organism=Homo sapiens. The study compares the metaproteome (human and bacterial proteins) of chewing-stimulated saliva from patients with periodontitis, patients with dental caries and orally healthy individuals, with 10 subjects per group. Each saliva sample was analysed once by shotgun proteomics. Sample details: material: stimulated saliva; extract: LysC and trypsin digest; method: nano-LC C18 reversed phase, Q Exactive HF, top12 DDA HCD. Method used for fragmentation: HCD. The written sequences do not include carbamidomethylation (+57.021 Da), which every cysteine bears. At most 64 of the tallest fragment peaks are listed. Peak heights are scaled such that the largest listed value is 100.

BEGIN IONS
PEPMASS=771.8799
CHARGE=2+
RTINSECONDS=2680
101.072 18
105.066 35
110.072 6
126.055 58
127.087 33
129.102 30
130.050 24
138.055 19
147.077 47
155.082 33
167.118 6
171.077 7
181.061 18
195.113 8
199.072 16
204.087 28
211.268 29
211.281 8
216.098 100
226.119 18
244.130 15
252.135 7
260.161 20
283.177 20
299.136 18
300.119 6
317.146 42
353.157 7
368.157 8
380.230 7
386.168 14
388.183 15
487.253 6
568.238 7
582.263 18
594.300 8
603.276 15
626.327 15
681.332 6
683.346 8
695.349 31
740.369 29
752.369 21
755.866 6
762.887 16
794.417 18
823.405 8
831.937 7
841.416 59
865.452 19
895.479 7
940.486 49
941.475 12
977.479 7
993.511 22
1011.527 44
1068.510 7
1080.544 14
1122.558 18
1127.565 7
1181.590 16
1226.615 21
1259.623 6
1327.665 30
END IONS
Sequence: SQTSQAVTGGHTQIQ (confidence 99%)
Mods: none
Chemical formula: C62H103N21O25
Error: +1.2 ppm
Share of listed intensity explained: 51%
Bond coverage: 10 of 14
Protein match: Cornulin (CRNN, Q9UBG3)
Measured neutral mass: 1541.745 Da
Residues whose order the peaks leave open: S1-Q2, S4-Q5, H11-Q13
Labelled peaks:
* 101.072 = imm(Q)
* 110.072 = imm(H)
* 130.050 = y1-NH3
* 147.077 = y1
* 199.072 = b2-NH3
* 216.098 = b2
* 260.161 = y2
* 299.136 = b3-H2O
* 300.119 = b3-NH3
* 317.146 = b3
* 353.157 = TGGH internal
* 386.168 = b4-H2O
* 388.183 = TSQA internal
* 603.276 = b6
* 626.327 = y5
* 683.346 = y6
* 740.369 = y7
* 823.405 = y8-H2O
* 841.416 = y8
* 940.486 = y9
* 993.511 = y10-H2O
* 1011.527 = y10
* 1122.558 = y11-NH3
* 1226.615 = y12
* 1327.665 = y13